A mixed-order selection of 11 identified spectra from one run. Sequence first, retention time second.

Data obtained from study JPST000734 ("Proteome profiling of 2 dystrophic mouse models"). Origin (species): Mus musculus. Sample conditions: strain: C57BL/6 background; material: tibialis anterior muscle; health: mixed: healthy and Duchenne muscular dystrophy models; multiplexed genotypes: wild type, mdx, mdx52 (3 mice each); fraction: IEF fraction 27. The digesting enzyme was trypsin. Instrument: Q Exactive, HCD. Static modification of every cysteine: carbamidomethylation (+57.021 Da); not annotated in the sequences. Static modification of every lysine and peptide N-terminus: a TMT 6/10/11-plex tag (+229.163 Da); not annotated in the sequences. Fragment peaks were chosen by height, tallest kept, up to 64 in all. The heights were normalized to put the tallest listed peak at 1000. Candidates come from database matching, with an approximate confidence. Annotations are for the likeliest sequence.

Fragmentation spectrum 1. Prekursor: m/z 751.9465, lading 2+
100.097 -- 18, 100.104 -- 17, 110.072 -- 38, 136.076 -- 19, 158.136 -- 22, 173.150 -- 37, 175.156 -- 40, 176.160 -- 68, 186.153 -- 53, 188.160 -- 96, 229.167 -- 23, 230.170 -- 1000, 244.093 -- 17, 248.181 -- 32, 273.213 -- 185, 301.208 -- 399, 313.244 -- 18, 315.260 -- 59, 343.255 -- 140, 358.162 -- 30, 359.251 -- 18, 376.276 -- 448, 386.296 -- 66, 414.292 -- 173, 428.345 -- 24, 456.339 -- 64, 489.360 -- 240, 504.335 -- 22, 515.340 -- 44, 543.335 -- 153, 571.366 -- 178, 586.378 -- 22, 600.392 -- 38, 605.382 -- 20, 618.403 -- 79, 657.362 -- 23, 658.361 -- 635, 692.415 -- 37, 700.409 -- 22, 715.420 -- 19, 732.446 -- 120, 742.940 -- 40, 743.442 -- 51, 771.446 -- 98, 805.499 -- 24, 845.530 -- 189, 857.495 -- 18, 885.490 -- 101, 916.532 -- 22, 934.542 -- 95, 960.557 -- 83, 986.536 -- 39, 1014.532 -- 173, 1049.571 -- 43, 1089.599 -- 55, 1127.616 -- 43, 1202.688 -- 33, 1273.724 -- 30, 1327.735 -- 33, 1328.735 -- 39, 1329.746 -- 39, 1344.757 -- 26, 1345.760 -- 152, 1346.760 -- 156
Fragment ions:
mz,ion
230.17,cleaved tag
658.36,b4
376.28,y1
301.21,b1
489.36,y2
845.53,y5
273.21,a1
414.29,b2
1014.53,b7
543.34,b3
732.45,y4
885.49,b6
771.45,b5
960.56,y6
618.40,y3
386.30,a2
1089.60,y7
743.44,parent-H2O 2+ 13C
515.34,a3
1127.62,b8
742.94,parent-H2O 2+
986.54,a7
600.39,y3-H2O
1202.69,y8
358.16,internal LED
715.42,y4-NH3
359.25,y1-NH3
857.50,a6
244.09,internal NE
Top candidate: ALEDINELK, probability 0.99
Recorded at 47.9 min

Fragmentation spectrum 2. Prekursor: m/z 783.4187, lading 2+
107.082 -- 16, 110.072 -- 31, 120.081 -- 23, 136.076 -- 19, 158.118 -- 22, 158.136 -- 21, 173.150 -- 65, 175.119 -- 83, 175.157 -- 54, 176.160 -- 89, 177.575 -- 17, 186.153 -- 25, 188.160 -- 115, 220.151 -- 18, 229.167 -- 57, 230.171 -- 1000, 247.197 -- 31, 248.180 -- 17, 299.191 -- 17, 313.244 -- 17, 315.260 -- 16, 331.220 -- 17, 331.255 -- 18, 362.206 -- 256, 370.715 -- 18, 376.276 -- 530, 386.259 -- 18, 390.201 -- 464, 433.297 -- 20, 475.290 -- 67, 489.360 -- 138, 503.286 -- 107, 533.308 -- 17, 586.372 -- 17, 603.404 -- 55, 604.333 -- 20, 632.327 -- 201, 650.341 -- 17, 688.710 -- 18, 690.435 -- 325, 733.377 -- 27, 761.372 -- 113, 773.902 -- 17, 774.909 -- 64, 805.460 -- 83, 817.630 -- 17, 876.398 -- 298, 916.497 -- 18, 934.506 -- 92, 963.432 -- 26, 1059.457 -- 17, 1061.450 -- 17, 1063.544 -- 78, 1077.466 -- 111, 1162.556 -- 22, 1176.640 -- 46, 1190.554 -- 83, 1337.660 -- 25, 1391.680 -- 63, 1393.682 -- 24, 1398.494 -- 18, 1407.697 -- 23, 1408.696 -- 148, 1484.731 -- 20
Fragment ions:
mz,ion
230.17,cleaved tag
376.28,y1
390.20,b1
690.44,y4
876.40,b5
362.21,a1
632.33,b3
489.36,y2
761.37,b4
1077.47,b7
503.29,b2
934.51,y6
805.46,y5
1190.55,b8
1063.54,y7
475.29,a2
774.91,parent-NH3 2+
603.40,y3
1176.64,y8
733.38,a4
963.43,b6
1162.56,a8
604.33,a3
916.50,y6-H2O
586.37,y3-NH3
1059.46,b7-H2O
Top candidate: CLEEDSNLK, probability 0.99
Recorded at 34.7 min

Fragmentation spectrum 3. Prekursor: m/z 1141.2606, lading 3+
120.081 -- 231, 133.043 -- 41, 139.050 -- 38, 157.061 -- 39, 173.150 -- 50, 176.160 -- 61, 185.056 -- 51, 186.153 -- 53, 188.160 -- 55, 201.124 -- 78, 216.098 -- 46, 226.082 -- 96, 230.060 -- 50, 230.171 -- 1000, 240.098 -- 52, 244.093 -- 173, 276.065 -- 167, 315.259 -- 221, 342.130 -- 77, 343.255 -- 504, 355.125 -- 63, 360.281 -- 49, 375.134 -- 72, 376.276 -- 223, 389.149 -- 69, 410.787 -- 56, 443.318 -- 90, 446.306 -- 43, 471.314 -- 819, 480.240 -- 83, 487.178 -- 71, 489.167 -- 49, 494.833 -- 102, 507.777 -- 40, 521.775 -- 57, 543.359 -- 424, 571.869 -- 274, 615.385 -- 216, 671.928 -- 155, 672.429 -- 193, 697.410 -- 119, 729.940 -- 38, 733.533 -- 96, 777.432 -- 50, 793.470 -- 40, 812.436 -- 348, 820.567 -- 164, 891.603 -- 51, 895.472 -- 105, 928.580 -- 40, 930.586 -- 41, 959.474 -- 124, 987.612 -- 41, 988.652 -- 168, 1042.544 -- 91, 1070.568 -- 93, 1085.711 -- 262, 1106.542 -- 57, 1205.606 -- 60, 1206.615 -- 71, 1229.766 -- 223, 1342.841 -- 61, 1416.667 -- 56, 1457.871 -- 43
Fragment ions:
mz,ion
230.17,cleaved tag
471.31,b2
343.26,b1
543.36,y6 2+
812.44,b5
571.87,y7 2+
1085.71,y6
120.08,imm. F
1229.77,y8
376.28,y1
315.26,a1
615.39,y8 2+
672.43,y9 2+ 13C
244.09,internal NE
988.65,y5
276.07,internal CD
820.57,y3
671.93,y9 2+
959.47,b6
697.41,b4
895.47,b6-CH4SO
494.83,y5 2+
733.53,y2
226.08,internal NE-H2O
1042.54,b7-CH4SO
443.32,a2
201.12,internal IS
342.13,internal PED
375.13,internal VCD
1206.62,b8 13C
487.18,internal NEQD
389.15,internal CDI
1342.84,y9
1205.61,b8
1106.54,b7
1416.67,b10-CH4SO
410.79,y3 2+
891.60,y4
489.17,internal PEDM[Oxidation]
216.10,internal NE-CO
1457.87,y10
446.31,y4 2+
133.04,imm. C(cam)
793.47,y11 2+
Top candidate: IQPEDM[Oxidation]FVCDINEQDISGPPASKK, probability 0.99
Recorded at 48.4 min

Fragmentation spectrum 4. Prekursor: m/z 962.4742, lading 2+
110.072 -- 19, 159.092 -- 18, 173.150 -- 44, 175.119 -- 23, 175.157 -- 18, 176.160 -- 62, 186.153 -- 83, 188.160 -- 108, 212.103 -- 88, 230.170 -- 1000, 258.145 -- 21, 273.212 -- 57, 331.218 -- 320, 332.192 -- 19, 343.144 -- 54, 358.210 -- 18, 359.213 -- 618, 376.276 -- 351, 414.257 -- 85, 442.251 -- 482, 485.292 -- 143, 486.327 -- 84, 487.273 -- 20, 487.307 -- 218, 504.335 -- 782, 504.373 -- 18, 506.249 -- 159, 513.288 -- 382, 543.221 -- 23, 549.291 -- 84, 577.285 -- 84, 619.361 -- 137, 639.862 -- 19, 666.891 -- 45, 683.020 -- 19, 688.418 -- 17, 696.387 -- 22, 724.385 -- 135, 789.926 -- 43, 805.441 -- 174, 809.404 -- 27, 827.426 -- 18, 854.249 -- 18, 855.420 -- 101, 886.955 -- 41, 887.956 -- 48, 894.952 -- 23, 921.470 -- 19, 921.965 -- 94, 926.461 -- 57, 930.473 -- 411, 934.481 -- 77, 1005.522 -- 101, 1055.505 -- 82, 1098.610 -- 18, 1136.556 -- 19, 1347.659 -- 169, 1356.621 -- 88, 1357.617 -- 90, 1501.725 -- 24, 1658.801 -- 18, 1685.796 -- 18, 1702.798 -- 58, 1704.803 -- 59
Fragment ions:
mz,ion
230.17,cleaved tag
504.34,y2
359.21,b1
442.25,b2-CH4SO
930.47,parent-CH4SO 2+
513.29,b3-CH4SO
376.28,y1
331.22,a1
487.31,y2-NH3
805.44,y4
1347.66,y9
506.25,b2
619.36,y3
724.39,b5-CH4SO
855.42,b6-CH4SO
1005.52,y6
212.10,internal PN
486.33,y2-H2O
549.29,a3
577.29,b3
1055.51,b8-CH4SO
934.48,y5
926.46,b7-CH4SO
343.14,internal PNM
1501.73,y11-CH4SO
543.22,internal PNMAE
1136.56,y7
159.09,imm. W
Top candidate: EM[Oxidation]APNMAEWDQK, probability 0.99
Recorded at 42.1 min

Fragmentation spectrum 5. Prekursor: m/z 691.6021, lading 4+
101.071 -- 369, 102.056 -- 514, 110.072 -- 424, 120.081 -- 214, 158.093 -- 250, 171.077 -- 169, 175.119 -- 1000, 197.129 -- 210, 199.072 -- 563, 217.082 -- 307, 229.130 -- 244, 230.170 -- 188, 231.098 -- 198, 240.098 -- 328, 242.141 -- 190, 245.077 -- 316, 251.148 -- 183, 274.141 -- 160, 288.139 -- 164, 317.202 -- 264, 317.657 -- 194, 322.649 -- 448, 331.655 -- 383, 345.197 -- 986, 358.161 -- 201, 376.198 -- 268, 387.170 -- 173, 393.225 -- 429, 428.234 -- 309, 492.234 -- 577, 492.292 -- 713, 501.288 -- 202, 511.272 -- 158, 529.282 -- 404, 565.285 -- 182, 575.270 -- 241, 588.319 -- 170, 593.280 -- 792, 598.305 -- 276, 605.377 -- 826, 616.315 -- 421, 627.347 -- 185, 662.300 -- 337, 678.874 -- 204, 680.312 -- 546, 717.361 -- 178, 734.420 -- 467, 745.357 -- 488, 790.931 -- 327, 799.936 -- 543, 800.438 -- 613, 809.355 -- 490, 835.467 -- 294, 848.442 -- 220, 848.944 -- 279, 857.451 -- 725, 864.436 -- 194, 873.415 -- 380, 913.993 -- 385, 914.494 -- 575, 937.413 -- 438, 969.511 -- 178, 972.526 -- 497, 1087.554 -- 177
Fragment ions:
mz,ion
175.12,y1
345.20,b1
605.38,y5
593.28,b3
857.45,y14 2+
492.29,y4
800.44,y13 2+ 13C
492.23,b2
914.49,y15 2+ 13C
199.07,internal SE-H2O
680.31,b4
799.94,y13 2+
102.06,imm. E
972.53,y8
809.36,b5
745.36,b5-CH4SO
734.42,y6
937.41,b6
393.23,y3
110.07,imm. H
616.32,b4-CH4SO
529.28,b3-CH4SO
913.99,y15 2+
873.42,b6-CH4SO
101.07,imm. Q
662.30,b4-H2O
790.93,y13-H2O 2+
245.08,internal DE
428.23,b2-CH4SO
217.08,internal SE
835.47,y7
848.94,y14-NH3 2+
376.20,y3-NH3
317.20,a1
158.09,y1-NH3
229.13,y2-NH3
575.27,b3-H2O
848.44,y14-H2O 2+
120.08,imm. F
678.87,y11 2+
358.16,internal LDE
231.10,internal TE
230.17,cleaved tag
565.29,a3
969.51,y16-NH3 2+
1087.55,y9
Top candidate: DM[Oxidation]TSEQLDEILRDHTEIVFAR, probability 0.99
Recorded at 52.6 min

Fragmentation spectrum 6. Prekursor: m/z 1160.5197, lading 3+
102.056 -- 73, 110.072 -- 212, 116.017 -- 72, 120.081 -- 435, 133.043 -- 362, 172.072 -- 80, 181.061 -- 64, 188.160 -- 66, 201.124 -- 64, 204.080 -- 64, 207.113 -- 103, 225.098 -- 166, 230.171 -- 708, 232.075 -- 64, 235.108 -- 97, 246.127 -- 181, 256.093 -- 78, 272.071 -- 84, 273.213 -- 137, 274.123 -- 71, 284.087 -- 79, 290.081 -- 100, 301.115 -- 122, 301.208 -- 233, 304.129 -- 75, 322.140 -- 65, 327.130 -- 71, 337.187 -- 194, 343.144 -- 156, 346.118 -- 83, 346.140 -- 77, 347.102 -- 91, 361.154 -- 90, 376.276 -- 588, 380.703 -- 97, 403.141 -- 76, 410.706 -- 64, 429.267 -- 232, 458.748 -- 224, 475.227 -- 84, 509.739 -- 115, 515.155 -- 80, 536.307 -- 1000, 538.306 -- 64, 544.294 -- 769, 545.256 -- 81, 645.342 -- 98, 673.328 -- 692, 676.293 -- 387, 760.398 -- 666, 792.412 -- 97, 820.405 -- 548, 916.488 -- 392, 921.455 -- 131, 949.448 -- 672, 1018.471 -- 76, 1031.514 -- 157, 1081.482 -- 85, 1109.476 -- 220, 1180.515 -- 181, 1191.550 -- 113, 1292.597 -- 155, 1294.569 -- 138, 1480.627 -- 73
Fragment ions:
mz,ion
536.31,y2
544.29,b3
230.17,cleaved tag
949.45,b6
760.40,y4
376.28,y1
820.41,b5
120.08,imm. F
916.49,y6
133.04,imm. C(cam)
301.21,b1
429.27,b2
458.75,y6 2+
1109.48,b7
110.07,imm. H
337.19,y3 2+
246.13,internal CI-CO
1180.52,b8
225.10,internal SH
1031.51,y7
343.14,internal CIS-H2O
1292.60,y9
1294.57,b9
273.21,a1
921.46,a6
301.12,internal NGE
1191.55,y8
207.11,internal SF-CO
290.08,internal EC
380.70,y4 2+
792.41,a5
235.11,internal SF
347.10,internal GEC
361.15,internal CIS
1081.48,a7
272.07,internal EC-H2O
346.12,internal CAN
172.07,internal NG
403.14,internal CANG
304.13,internal SFS-H2O
1480.63,b11
102.06,imm. E
274.12,internal CI
322.14,internal SFS
204.08,internal CA-CO
232.08,internal CA
201.12,internal IS
Top candidate: AQDEFECANGECISFSLTCDGVSHCK, probability 0.99
Recorded at 48.2 min

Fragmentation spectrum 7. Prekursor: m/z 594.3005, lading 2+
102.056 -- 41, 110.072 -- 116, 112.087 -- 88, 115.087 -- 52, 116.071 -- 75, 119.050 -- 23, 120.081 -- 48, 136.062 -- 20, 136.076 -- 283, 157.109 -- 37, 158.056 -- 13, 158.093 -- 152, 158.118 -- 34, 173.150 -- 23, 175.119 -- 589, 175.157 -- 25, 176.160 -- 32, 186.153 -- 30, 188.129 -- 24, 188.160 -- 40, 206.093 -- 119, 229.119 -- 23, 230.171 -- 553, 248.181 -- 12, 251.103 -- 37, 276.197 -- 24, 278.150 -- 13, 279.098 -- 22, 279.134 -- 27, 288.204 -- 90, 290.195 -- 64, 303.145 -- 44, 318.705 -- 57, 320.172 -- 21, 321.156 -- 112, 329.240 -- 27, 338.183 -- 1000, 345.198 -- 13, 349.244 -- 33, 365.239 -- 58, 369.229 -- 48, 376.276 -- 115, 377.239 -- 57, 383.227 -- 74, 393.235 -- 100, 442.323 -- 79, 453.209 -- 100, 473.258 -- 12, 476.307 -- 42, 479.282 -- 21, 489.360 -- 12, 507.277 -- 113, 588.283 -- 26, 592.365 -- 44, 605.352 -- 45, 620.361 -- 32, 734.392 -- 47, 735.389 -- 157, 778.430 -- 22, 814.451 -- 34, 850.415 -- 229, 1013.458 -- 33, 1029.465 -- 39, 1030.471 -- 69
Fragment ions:
mz,ion
338.18,y2
175.12,y1
230.17,cleaved tag
136.08,imm. Y
850.42,b5
735.39,b4
158.09,y1-NH3
507.28,b2
321.16,y2-NH3
393.24,b1
453.21,y3
112.09,imm. R-NH3
365.24,a1
592.37,a3
157.11,y1-H2O
251.10,internal DY-CO
620.36,b3
229.12,internal LD
279.10,internal DY
320.17,y2-H2O
479.28,a2
Top candidate: YNLDDYR, probability 0.99
Recorded at 35.1 min

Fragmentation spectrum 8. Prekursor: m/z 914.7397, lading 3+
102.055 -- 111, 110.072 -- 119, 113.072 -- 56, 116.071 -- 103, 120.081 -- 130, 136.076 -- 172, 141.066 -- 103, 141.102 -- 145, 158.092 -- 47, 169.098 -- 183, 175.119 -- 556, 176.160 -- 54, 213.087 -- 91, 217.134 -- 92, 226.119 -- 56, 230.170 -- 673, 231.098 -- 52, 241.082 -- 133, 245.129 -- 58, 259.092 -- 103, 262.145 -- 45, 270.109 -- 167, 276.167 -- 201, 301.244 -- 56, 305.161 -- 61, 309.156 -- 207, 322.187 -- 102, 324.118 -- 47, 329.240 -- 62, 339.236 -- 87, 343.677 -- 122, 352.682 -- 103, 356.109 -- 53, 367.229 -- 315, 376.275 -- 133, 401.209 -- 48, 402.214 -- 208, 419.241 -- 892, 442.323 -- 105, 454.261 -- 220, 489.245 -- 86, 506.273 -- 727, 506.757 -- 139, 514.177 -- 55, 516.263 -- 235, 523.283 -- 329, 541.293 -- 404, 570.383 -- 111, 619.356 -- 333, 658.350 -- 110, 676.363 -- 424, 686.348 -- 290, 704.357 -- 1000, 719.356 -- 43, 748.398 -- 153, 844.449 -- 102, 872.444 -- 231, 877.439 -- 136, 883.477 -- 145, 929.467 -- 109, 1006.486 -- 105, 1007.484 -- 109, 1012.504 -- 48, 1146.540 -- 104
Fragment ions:
mz,ion
704.36,b4
419.24,y3
506.27,y4
230.17,cleaved tag
175.12,y1
676.36,a4
541.29,b3
619.36,y5
523.28,b3-H2O
367.23,b1
686.35,b4-H2O
872.44,b6
454.26,b2
402.21,y3-NH3
169.10,internal PA
136.08,imm. Y
748.40,y6
141.10,internal PA-CO
506.76,b8-H2O 2+
877.44,y7
241.08,internal EE-H2O
120.08,imm. F
343.68,b4-H2O 2+
110.07,imm. H
102.06,imm. E
929.47,b7
1007.48,y8 13C
1006.49,y8
1146.54,y10-CH4SO
259.09,internal EE
352.68,b4 2+
844.45,a6
322.19,y2
213.09,internal TE-H2O
339.24,a1
489.25,y4-NH3
305.16,y2-NH3
245.13,y4-NH3 2+
226.12,internal PAG
231.10,internal TE
401.21,b5 2+
1012.50,b8-H2O
158.09,y1-NH3
262.15,b3-H2O 2+
Top candidate: HSSYPAGTEEDEGM[Oxidation]EEELSPFR, probability 0.99
Recorded at 38.2 min

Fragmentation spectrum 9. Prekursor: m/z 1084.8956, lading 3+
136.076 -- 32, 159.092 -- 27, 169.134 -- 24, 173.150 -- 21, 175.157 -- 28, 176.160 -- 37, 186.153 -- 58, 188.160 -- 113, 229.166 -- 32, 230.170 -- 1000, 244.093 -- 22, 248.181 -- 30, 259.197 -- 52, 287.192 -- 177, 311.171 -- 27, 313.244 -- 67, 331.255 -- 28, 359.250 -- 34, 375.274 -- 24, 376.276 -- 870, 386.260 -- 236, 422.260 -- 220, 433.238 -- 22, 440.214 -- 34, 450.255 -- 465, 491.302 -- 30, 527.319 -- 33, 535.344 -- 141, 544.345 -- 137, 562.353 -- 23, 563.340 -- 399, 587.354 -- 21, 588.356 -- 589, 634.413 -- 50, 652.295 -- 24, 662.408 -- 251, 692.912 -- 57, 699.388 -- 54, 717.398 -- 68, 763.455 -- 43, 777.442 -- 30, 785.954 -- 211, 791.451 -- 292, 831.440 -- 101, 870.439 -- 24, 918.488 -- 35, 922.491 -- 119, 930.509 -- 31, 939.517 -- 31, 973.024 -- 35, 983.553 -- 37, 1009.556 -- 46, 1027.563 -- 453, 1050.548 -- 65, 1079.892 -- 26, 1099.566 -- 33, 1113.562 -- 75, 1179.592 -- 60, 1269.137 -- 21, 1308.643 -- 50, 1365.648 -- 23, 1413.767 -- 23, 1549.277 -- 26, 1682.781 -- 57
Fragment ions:
mz,ion
230.17,cleaved tag
376.28,y1
588.36,y3
450.26,b2
1027.56,y7
563.34,b3
791.45,b5
662.41,b4
422.26,a2
785.95,y9 2+
287.19,b1
535.34,a3
544.35,internal WK
922.49,b6
831.44,y5
1113.56,b15 2+
717.40,y4
1050.55,b7
1179.59,b8
1682.78,b13
692.91,y8 2+
699.39,y4-H2O
259.20,a1
634.41,a4
1308.64,b9
1009.56,y7-H2O
763.46,a5
973.02,y13 2+
440.21,internal PVNE
359.25,y1-NH3
136.08,imm. Y
930.51,y6
777.44,y9-NH3 2+
491.30,y2
159.09,imm. W
311.17,internal PVN
652.30,internal PVNEPD
1365.65,b10
244.09,internal NE
Top candidate: GYIVEMQEEGTTDWKPVNEPDK, probability 0.99
Recorded at 48.7 min

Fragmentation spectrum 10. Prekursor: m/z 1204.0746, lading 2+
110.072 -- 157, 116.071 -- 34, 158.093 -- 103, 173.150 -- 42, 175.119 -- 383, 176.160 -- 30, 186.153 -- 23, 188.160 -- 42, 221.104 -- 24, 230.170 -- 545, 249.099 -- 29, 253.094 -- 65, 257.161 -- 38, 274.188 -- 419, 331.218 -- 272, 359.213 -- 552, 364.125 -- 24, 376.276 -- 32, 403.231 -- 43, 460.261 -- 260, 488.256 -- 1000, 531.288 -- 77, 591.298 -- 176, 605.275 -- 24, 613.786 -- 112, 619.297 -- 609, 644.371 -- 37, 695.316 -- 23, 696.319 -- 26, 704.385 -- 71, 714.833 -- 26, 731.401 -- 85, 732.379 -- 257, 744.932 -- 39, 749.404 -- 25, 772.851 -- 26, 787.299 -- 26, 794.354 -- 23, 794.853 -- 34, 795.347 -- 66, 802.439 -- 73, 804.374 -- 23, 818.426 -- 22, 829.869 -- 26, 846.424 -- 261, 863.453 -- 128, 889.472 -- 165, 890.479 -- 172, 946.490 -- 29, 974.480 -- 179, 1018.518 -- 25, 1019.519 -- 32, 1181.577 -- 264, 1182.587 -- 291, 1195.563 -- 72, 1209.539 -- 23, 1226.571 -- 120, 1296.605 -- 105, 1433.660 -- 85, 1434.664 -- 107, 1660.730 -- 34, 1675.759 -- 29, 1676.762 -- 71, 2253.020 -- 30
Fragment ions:
mz,ion
488.26,b2
619.30,b3
359.21,b1
230.17,cleaved tag
274.19,y2
175.12,y1
1182.59,y10 13C
331.22,a1
1181.58,y10
846.42,b5
460.26,a2
732.38,b4
974.48,b6
591.30,y10 2+
890.48,y8 13C
889.47,y8
110.07,imm. H
1226.57,b8
1434.66,y12 13C
1296.61,y11
158.09,y1-NH3
731.40,y6
1433.66,y12
531.29,y4
802.44,y7
1195.56,parent-NH3 2+
704.39,a4
1676.76,b12
253.09,internal HD
403.23,y3
257.16,y2-NH3
644.37,y5
794.85,b11-NH3 2+
1019.52,y9 13C
1675.76,y14
946.49,a6
829.87,b12-H2O 2+
772.85,y13-NH3 2+
1018.52,y9
1209.54,b8-NH3
695.32,b9 2+
794.35,b11-H2O 2+
818.43,a5
Top candidate: EEMLNQHDYESASLQEVR, probability 0.99
Recorded at 39.0 min

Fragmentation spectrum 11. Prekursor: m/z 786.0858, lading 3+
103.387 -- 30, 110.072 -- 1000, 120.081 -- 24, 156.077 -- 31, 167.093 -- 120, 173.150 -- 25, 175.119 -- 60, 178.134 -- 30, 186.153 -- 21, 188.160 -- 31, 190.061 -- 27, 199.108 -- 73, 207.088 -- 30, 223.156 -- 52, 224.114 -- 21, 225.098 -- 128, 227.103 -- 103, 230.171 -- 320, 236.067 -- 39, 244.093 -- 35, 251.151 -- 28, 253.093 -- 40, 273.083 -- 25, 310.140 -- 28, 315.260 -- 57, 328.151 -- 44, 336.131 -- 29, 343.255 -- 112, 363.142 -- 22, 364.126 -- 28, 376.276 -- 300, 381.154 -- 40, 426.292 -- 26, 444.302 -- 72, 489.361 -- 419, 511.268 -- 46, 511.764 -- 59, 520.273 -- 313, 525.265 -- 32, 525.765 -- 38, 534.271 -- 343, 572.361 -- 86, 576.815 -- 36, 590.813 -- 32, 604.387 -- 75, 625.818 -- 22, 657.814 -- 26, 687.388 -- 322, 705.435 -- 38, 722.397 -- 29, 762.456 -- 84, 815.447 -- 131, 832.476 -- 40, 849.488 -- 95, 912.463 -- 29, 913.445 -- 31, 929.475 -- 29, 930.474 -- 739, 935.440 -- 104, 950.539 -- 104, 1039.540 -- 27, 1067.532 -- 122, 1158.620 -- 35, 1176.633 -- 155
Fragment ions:
mz,ion
110.07,imm. H
930.47,b6
489.36,y2
534.27,b7 2+
687.39,b4
230.17,cleaved tag
376.28,y1
1176.63,y9
815.45,b5
225.10,internal DH-CO
1067.53,b7
343.26,b1
950.54,y7
227.10,internal PE
849.49,y6
572.36,b3
762.46,y5
604.39,y3
199.11,internal PE-CO
444.30,b2
315.26,a1
223.16,internal HL-CO
328.15,internal PET
381.15,internal QDH
253.09,internal DH
525.77,b7-H2O 2+ 13C
705.44,y4
244.09,internal QD
1158.62,y9-H2O
525.27,b7-H2O 2+
590.81,b8 2+
913.45,b6-NH3
912.46,b6-H2O
251.15,internal HL
310.14,internal PET-H2O
1039.54,a7
426.29,b2-H2O
Top candidate: LTQDQDHLPETSGTDIK, probability 0.99
Recorded at 37.7 min